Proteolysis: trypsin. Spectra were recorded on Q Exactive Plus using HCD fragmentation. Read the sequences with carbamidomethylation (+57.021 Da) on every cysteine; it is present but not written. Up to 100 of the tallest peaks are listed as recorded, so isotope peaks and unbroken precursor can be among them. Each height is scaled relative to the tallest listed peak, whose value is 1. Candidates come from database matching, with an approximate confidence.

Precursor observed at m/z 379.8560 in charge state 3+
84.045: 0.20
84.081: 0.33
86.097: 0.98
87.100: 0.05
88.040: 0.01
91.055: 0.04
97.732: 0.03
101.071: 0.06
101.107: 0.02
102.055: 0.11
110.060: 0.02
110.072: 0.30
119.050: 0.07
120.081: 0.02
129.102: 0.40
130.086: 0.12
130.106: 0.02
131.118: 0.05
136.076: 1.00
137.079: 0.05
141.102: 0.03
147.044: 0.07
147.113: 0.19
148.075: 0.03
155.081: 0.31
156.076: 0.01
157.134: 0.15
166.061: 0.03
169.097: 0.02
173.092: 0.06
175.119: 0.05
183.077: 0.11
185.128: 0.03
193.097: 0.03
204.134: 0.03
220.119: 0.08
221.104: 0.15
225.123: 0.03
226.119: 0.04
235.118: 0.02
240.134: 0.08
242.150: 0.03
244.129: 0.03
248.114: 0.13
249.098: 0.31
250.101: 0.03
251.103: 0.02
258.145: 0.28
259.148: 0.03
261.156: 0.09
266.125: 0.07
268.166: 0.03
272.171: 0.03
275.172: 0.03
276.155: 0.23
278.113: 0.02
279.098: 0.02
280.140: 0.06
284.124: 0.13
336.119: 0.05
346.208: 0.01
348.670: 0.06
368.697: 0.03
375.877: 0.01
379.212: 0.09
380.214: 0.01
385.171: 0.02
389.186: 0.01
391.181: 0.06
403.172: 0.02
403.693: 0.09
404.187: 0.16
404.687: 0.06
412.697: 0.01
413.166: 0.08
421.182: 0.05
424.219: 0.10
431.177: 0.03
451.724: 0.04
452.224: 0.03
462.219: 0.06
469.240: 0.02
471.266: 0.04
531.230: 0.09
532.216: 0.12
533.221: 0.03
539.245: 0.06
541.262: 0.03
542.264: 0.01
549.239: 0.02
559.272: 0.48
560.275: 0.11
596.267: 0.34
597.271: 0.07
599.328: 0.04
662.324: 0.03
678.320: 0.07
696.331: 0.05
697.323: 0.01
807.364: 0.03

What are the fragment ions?
84.045 imm. E-H2O, 84.081 imm. K-NH3, 86.097 imm. L/I, 87.100 imm. L/I+i, 88.040 imm. D, 101.071 imm. Q, 101.107 imm. K, 102.055 a1, 110.072 imm. H, 129.102 y1-H2O, 130.086 y1-NH3, 130.106 y1-H2O+i, 147.113 y1, 173.092 a2, 183.077 b2-H2O, 258.145 y2-H2O, 259.148 y2-H2O+i, 276.155 y2, 280.140 y5(2+), 284.124 internal PAD, 348.670 y6(2+), 379.212 internal IQH, 380.214 internal IQH+i, 391.181 y3, 403.693 y7-H2O(2+), 404.187 y7-NH3(2+), 404.687 y7-NH3(2+)+i, 412.697 y7(2+), 413.166 internal PADE, 421.182 internal HPAD, 424.219 b4-H2O, 462.219 y4, 469.240 y8(2+), 541.262 y5-H2O, 542.264 y5-H2O+i, 559.272 y5, 560.275 y5+i, 678.320 y6-H2O, 696.331 y6, 807.364 y7-NH3

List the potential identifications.
EAIQHPADEK 99%

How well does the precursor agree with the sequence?
With a calculated m/z of 379.8560, the error comes to 0.0 ppm.